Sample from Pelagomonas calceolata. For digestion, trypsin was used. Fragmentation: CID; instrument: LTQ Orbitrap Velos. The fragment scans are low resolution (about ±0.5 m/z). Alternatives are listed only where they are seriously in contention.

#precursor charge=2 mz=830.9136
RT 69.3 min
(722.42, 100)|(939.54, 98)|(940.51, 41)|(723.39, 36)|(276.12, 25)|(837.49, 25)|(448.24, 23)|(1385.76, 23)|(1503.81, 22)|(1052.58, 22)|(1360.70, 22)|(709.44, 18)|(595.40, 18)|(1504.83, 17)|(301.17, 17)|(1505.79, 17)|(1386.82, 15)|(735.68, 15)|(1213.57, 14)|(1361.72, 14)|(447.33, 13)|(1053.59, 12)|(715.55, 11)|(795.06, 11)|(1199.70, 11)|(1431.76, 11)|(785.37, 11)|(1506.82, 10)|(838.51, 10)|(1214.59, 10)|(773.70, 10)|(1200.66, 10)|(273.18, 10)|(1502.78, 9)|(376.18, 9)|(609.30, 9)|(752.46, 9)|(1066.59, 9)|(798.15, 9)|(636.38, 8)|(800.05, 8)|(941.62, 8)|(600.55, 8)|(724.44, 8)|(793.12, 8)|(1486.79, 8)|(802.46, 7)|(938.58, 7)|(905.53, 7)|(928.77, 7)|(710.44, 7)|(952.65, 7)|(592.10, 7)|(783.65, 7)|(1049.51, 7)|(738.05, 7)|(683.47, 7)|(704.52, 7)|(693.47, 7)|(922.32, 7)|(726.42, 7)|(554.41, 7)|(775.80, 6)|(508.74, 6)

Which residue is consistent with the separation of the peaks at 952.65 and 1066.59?
The match is asparagine (N): gap 113.94, residue mass 114.04.

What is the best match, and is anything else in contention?
(tmt)-AFFNDDIFGETR (0.99)

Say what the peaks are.
m/z 276.12: y2
m/z 609.30: y5
m/z 722.42: y6
m/z 837.49: y7
m/z 952.65: y8
m/z 1066.59: y9
m/z 1213.57: y10
m/z 1360.70: y11
m/z 301.17: b1
m/z 448.24: b2
m/z 595.40: b3
m/z 709.44: b4
m/z 939.54: b6
m/z 1052.58: b7
m/z 1199.70: b8
m/z 1385.76: b10
m/z 1486.79: b11
m/z 704.52: y6-H2O
m/z 1049.51: y9-NH3
m/z 273.18: a1
m/z 710.44: b4 isotope
m/z 723.39: y6 isotope
m/z 838.51: y7 isotope
m/z 940.51: b6 isotope
m/z 1053.59: b7 isotope
m/z 1200.66: b8 isotope
m/z 1214.59: y10 isotope
m/z 1361.72: y11 isotope
m/z 1386.82: b10 isotope

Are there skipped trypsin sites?
No missed sites.